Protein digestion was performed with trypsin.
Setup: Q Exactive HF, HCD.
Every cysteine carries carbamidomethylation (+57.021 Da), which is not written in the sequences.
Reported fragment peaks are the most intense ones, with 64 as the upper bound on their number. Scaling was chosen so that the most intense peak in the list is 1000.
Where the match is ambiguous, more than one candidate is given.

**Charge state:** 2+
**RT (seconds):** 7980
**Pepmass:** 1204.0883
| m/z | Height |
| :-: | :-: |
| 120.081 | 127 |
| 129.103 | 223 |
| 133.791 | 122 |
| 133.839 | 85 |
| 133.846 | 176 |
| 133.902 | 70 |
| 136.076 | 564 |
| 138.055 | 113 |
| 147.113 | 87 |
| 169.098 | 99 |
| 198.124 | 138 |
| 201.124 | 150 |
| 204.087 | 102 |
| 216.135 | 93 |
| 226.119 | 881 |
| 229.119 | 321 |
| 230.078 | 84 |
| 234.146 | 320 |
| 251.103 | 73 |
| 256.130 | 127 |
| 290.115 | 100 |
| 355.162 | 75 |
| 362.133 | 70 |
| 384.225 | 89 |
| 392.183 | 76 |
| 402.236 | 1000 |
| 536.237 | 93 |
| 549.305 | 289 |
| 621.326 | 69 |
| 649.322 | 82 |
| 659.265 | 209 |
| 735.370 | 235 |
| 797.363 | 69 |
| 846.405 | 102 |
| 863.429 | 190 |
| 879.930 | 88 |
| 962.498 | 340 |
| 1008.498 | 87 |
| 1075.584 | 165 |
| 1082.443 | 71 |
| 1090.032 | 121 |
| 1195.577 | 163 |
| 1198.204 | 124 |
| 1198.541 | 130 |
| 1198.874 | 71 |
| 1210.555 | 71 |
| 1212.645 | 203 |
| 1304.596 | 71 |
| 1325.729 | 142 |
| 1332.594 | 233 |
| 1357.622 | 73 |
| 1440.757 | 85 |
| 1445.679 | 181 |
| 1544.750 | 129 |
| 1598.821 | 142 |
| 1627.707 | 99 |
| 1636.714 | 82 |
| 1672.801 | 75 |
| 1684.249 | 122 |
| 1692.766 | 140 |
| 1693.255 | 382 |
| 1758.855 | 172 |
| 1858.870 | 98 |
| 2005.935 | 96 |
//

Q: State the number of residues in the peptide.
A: The peptide is 22 residues long.

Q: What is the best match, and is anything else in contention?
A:
1) VEYSGICGTDLHIVQGEFPASK - confident, 99%

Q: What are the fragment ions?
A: 120.081 = imm(F), 129.103 = y1-H2O+, 136.076 = imm(Y), 147.113 = y1+, 169.098 = internal-PA, 201.124 = a2+, 216.135 = y2-H2O+, 229.119 = b2+, 234.146 = y2+, 251.103 = internal-YS, 256.130 = internal-PAS, 384.225 = y4-H2O+, 392.183 = b3+, 402.236 = y4+, 536.237 = b5+, 549.305 = y5+, 621.326 = a6+, 649.322 = b6+, 735.370 = y7+, 846.405 = y8-NH3+, 863.429 = y8+, 879.930 = y16++, 962.498 = y9+, 1008.498 = y19++, 1075.584 = y10+, 1082.443 = b10+, 1090.032 = y20++, 1195.577 = prec-NH3++, 1212.645 = y11+, 1304.596 = a12+, 1325.729 = y12+, 1332.594 = b12+, 1440.757 = y13+, 1445.679 = b13+, 1544.750 = b14+, 1598.821 = y15+, 1672.801 = b15+, 1758.855 = y16+, 1858.870 = b17+, 2005.935 = b18+

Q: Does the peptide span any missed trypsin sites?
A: No missed sites.

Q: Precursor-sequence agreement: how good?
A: The expected m/z is 1204.0836, making the error +3.9 ppm.